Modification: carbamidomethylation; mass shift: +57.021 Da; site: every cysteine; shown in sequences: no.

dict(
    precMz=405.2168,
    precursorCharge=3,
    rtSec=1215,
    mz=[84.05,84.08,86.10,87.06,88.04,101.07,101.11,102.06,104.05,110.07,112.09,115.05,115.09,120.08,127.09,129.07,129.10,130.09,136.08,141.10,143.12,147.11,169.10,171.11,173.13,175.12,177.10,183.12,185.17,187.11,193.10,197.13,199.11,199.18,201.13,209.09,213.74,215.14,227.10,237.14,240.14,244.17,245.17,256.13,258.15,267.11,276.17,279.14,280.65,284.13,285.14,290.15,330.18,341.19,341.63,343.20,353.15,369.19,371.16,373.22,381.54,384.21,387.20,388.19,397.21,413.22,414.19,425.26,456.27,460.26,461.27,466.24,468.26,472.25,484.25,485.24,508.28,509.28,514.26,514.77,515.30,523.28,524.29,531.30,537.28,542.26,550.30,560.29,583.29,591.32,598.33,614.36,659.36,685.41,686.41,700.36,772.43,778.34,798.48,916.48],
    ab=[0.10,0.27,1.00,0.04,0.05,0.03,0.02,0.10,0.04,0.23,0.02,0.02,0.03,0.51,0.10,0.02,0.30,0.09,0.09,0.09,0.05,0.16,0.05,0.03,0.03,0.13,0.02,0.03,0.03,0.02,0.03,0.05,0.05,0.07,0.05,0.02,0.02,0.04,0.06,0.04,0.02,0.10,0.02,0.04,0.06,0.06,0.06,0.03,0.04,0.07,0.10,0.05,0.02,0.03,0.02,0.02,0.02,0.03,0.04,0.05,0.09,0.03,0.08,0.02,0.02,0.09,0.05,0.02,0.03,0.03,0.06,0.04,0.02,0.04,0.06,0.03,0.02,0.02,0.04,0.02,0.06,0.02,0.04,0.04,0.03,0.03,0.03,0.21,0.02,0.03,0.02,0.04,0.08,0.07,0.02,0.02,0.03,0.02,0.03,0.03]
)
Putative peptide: APEGSLVFHEK
Confidence: 0.99
Calculated mass: 1212.6139 Da
Intensity explained: 63%
Protein match: Phosphatidylinositol transfer protein beta isoform (PITPNB, P48739)
Residues: 76-86
Species: Homo sapiens
Observed mass: 1212.629 Da
Annotated peaks: 84.05 = Imm-E-H2O; 84.08 = Imm-K-NH3; 86.10 = Imm-L/I; 101.11 = Imm-K; 102.06 = Imm-E; 110.07 = Imm-H; 120.08 = Imm-F; 129.10 = y1-H2O; 130.09 = y1-NH3; 141.10 = a2; 147.11 = y1; 169.10 = b2; 173.13 = internal SL-CO; 183.12 = internal SL-H2O; 199.11 = internal PE-CO; 201.13 = internal SL; 209.09 = internal PE-H2O; 227.10 = internal PE; 258.15 = y2-H2O; 267.11 = internal HE; 280.65 = y4 2+; 284.13 = internal PEG; 285.14 = internal FH; 330.18 = y5 2+; 371.16 = internal PEGS; 381.54 = y10 3+; 384.21 = internal VFH; 413.22 = y3; 514.26 = y9-H2O 2+; 514.77 = y9-NH3 2+; 523.28 = y9 2+; 537.28 = b6-H2O; 542.26 = y4-H2O; 560.29 = y4; 659.36 = y5; 772.43 = y6; 916.48 = y8

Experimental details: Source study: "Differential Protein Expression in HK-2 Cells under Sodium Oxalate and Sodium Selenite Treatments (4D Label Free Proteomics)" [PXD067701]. Biological source: Homo sapiens. Recorded for this sample: strain: HK-2; material: cells; treatment: sodium oxalate. Digest: trypsin. The peptide ions were fragmented by HCD; the mass spectrometer was Q Exactive.